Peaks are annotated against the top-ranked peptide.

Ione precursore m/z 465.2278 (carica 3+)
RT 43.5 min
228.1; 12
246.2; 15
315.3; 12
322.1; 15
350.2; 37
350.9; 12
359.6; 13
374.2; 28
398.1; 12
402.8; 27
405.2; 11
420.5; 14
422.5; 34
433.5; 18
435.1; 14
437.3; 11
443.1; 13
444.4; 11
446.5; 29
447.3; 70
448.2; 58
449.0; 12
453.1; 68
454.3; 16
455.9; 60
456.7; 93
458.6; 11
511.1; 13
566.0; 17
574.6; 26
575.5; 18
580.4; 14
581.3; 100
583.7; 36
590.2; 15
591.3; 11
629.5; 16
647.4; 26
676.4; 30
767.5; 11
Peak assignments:
  246.2 y2 +AR
  374.2 y3 +Q
  590.2 y5 +ES
  647.4 y6 +G
  359.6 y7^2 +A
  433.5 y8^2 +F
  583.7 y11^2 +ETA
  676.4 b6
  402.8 b8^2 +AG
  566.0 b11-H2O^2
  228.1 b2 or y2-H2O
Ranking:
1. NLETAFAGESQAR	almost certain
Modified residues: none | Chemical formula: C58H92N18O22 | Monoisotopic mass: 1392.6634 Da | Backbone bonds with an ion: 7 of 12 | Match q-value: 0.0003 | Protein: Rubrerythrin (SAMN02745229_01970, A0A1M5Z3B4) | Species: Butyrivibrio fibrisolvens | Precursor neutral mass: 1392.662 Da | Residues the ladder does not order: N1-L2, E3-A5, E9-S10, A12-R13

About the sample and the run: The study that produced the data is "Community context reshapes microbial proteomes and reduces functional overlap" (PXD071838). Protein digestion was performed with trypsin. Fragmentation mode: CID. Fragment m/z values are accurate only to about 0.5.